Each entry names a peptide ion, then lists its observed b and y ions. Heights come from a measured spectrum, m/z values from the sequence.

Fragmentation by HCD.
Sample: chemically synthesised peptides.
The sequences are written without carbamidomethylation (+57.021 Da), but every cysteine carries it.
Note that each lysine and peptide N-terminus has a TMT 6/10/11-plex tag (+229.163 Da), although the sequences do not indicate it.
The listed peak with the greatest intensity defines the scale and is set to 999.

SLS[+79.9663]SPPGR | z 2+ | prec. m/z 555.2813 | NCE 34
175.119 ... 999 [y1]
232.140 ... 30 [y2]
317.202 ... 240 [b1]
329.193 ... 140 [y3]
426.246 ... 989 [y4]
430.286 ... 240 [b2]
513.278 ... 809 [y5]
684.317 ... 40 [b4]
935.444 ... 90 [b7]

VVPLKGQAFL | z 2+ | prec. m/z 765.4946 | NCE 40
279.170 ... 30 [y2]
329.239 ... 999 [b1]
428.307 ... 639 [b2]
498.355 ... 120 [b5 2+]
525.360 ... 30 [b3]
526.865 ... 60 [b6 2+]
551.845 ... 10 [y8 2+]
590.895 ... 330 [b7 2+]
626.413 ... 180 [b8 2+]
638.444 ... 60 [b4]
699.947 ... 60 [b9 2+]
892.545 ... 100 [y6]
1005.629 ... 30 [y7]
1102.682 ... 300 [y8]
1201.751 ... 100 [y9]

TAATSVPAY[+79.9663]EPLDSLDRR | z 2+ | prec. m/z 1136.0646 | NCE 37
175.119 ... 679 [y1]
331.218 ... 939 [b1]
402.255 ... 430 [b2]
446.247 ... 20 [y3]
473.292 ... 470 [b3]
574.340 ... 490 [b4]
646.363 ... 350 [y5]
661.372 ... 999 [b5]
756.348 ... 50 [y12 2+]
760.440 ... 779 [b6]
857.493 ... 30 [b7]
874.474 ... 20 [y7]
928.530 ... 80 [b8]
971.527 ... 100 [y8]
1049.009 ... 60 [b17 2+]
1300.602 ... 60 [b10]
1397.655 ... 40 [b11]
1511.689 ... 140 [y12]
1625.766 ... 50 [b13]

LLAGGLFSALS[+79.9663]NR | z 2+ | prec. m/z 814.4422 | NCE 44
175.119 ... 370 [y1]
289.162 ... 110 [y2]
343.254 ... 999 [b1]
456.338 ... 460 [b2]
527.375 ... 170 [b3]
584.397 ... 130 [b4]
641.418 ... 420 [b5]
754.502 ... 290 [b6]
901.571 ... 110 [b7]
988.603 ... 100 [b8]

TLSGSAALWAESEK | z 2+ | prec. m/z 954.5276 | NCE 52
331.218 ... 999 [b1]
376.276 ... 210 [y1]
444.302 ... 310 [b2]
505.318 ... 30 [y2]
531.334 ... 230 [b3]
588.355 ... 250 [b4]
592.350 ... 70 [y3]
675.387 ... 430 [b5]
721.393 ... 20 [y4]
746.425 ... 280 [b6]
792.430 ... 10 [y5]
817.462 ... 150 [b7]
930.546 ... 20 [b8]

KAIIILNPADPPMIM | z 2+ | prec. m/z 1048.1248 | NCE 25
491.236 ... 40 [y4]
587.428 ... 20 [b1]
588.288 ... 999 [y5]
612.926 ... 100 [b7 2+]
696.971 ... 40 [b9 2+]
703.315 ... 50 [y6]
754.484 ... 589 [b10 2+]
771.549 ... 20 [b3]
803.011 ... 100 [b11 2+]
851.537 ... 20 [b12 2+]
871.405 ... 80 [y8]
884.633 ... 30 [b4]
917.057 ... 80 [b13 2+]
973.599 ... 80 [b14 2+]
985.448 ... 10 [y9]
997.717 ... 40 [b5]
1110.802 ... 50 [b6]
1224.844 ... 110 [b7]
1392.934 ... 40 [b9]
1507.961 ... 240 [b10]

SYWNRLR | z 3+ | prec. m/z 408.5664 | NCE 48
175.119 ... 999 [y1]
222.656 ... 20 [y3 2+]
279.677 ... 30 [y4 2+]
288.203 ... 290 [y2]
317.202 ... 989 [b1]
372.717 ... 40 [y5 2+]
454.248 ... 20 [y6 2+]
480.266 ... 190 [b2]
525.290 ... 30 [b6 2+]
666.345 ... 10 [b3]
780.388 ... 10 [b4]

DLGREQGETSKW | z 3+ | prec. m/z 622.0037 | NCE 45
205.097 ... 50 [y1]
336.206 ... 190 [b4 2+]
345.197 ... 999 [b1]
400.727 ... 60 [b5 2+]
458.281 ... 260 [b2]
464.756 ... 30 [b6 2+]
493.267 ... 30 [b7 2+]
515.303 ... 260 [b3]
557.788 ... 90 [b8 2+]
562.355 ... 140 [y2]
608.312 ... 20 [b9 2+]
649.387 ... 150 [y3]
651.828 ... 30 [b10 2+]
671.404 ... 20 [b4]
750.435 ... 140 [y4]
760.407 ... 120 [y11 2+]
800.446 ... 50 [b5]
879.477 ... 30 [y5]
928.505 ... 10 [b6]
936.499 ... 80 [y6]
1064.557 ... 20 [y7]
1114.569 ... 30 [b8]
1193.600 ... 20 [y8]
1302.649 ... 30 [b10]

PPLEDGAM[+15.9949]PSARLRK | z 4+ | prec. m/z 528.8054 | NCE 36
327.223 ... 375 [b1]
352.900 ... 500 [y7 3+]
376.276 ... 375 [y1]
401.911 ... 125 [y8 3+]
425.590 ... 62 [y9 3+]
444.597 ... 687 [y10 3+]
480.319 ... 62 [y6 2+]
482.940 ... 187 [y11 3+]
525.954 ... 62 [y12 3+]
537.360 ... 999 [b3]
596.000 ... 125 [y14 3+]
602.363 ... 187 [y8 2+]
666.402 ... 562 [b4]
723.906 ... 62 [y11 2+]
781.429 ... 562 [b5]
838.451 ... 437 [b6]
909.488 ... 312 [b7]

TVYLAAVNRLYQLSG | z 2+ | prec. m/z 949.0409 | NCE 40
163.071 ... 40 [y2]
331.218 ... 999 [b1]
430.286 ... 699 [b2]
593.350 ... 619 [b3]
609.364 ... 80 [b9 2+]
706.434 ... 509 [b4]
747.438 ... 90 [b11 2+]
777.471 ... 549 [b5]
811.467 ... 70 [b12 2+]
836.462 ... 60 [y7]
848.508 ... 519 [b6]
947.576 ... 150 [b7]
950.505 ... 80 [y8]
1049.574 ... 100 [y9]
1120.611 ... 140 [y10]
1191.648 ... 220 [y11]
1304.732 ... 150 [y12]
1467.795 ... 200 [y13]
1566.864 ... 90 [y14]

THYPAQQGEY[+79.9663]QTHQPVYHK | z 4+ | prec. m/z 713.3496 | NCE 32
234.642 ... 40 [b2 2+]
257.171 ... 90 [y2 2+]
316.174 ... 310 [b3 2+]
338.703 ... 90 [y3 2+]
364.700 ... 230 [b4 2+]
376.276 ... 240 [y1]
400.219 ... 440 [b5 2+]
436.763 ... 380 [y5 2+]
464.248 ... 519 [b6 2+]
468.277 ... 629 [b2]
513.335 ... 260 [y2]
528.277 ... 420 [b7 2+]
556.788 ... 110 [b8 2+]
569.322 ... 120 [y7 2+]
599.284 ... 230 [y12 3+]
617.607 ... 80 [b13 3+]
619.846 ... 130 [y8 2+]
621.309 ... 110 [b9 2+]
631.340 ... 999 [b3]
660.293 ... 210 [b14 3+]
676.398 ... 290 [y3]
683.875 ... 70 [y9 2+]
692.644 ... 90 [b15 3+]
725.667 ... 60 [b16 3+]
740.686 ... 360 [y16 3+]
799.430 ... 270 [b5]
805.390 ... 220 [y10 2+]
869.911 ... 80 [y11 2+]
872.519 ... 709 [y5]
898.422 ... 719 [y12 2+]
925.907 ... 70 [b13 2+]
927.489 ... 160 [b6]
962.451 ... 60 [y13 2+]
1061.999 ... 100 [y15 2+]
1110.526 ... 90 [y16 2+]

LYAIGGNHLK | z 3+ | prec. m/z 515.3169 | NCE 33
313.713 ... 480 [y3 2+]
343.254 ... 90 [b1]
370.734 ... 90 [y4 2+]
376.276 ... 979 [y1]
399.245 ... 60 [y5 2+]
427.756 ... 160 [y6 2+]
484.298 ... 40 [y7 2+]
489.360 ... 999 [y2]
506.318 ... 180 [b2]
528.295 ... 440 [b8 2+]
577.355 ... 380 [b3]
584.837 ... 90 [b9 2+]
601.348 ... 100 [y9 2+]
626.419 ... 130 [y3]
690.439 ... 210 [b4]
740.462 ... 20 [y4]
747.460 ... 90 [b5]
797.483 ... 20 [y5]
804.482 ... 190 [b6]
854.505 ... 90 [y6]
918.525 ... 529 [b7]
967.589 ... 20 [y7]

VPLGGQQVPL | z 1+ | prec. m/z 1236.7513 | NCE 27
229.155 ... 10 [y2]
329.239 ... 140 [b1]
539.375 ... 70 [b3]
596.397 ... 40 [b4]
653.418 ... 30 [b5]
781.477 ... 90 [b6]
908.520 ... 320 [y9]
909.536 ... 310 [b7]
1008.604 ... 999 [b8]